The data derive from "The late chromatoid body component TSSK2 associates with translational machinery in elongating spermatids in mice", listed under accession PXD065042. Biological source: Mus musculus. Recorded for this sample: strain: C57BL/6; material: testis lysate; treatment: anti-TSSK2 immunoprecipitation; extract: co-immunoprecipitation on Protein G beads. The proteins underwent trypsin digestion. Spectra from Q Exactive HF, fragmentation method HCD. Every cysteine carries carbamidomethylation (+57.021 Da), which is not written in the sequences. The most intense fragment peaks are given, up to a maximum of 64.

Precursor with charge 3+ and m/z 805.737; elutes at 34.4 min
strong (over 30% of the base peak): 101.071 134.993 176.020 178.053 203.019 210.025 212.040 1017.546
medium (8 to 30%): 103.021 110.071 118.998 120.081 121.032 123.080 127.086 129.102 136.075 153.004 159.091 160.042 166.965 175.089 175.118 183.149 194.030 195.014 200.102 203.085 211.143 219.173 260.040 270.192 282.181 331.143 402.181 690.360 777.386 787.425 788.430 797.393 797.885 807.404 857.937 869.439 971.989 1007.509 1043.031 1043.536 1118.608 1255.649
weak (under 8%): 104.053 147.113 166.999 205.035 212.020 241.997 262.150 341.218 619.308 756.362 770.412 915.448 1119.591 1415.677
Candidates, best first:
1) AMQAALDSIVCHTPLNNLGFSR (99%)
Mods: only the fixed ones
Chemical formula: C103H167N31O32S2
Monoisotopic mass: 2414.1835 Da
Share of listed intensity explained: 25%
Bonds covered: 12 of 21
Protein match: Trafficking protein particle complex subunit 14 (Trappc14, Q3UTZ3)
Residues: 424-445
Precursor neutral mass: 2414.189 Da
Residues whose order the peaks leave open: A1-M2, S8-V10, H12-T13, P14-L15, N16-F20
Annotated peaks: imm. Q 101.071; imm. M 104.053; imm. H 110.071; imm. F 120.081; a2 175.089; y1 175.118; b2 203.085; y2 262.150; b3 331.143; b4 402.181; y7 807.404; y15^2+ 857.937; y16^2+ 915.448; y17^2+ 971.989; y18^2+ 1007.509; y9 1017.546; y19^2+ 1043.031; y19^2+ 13C 1043.536; y11 1255.649; y12 1415.677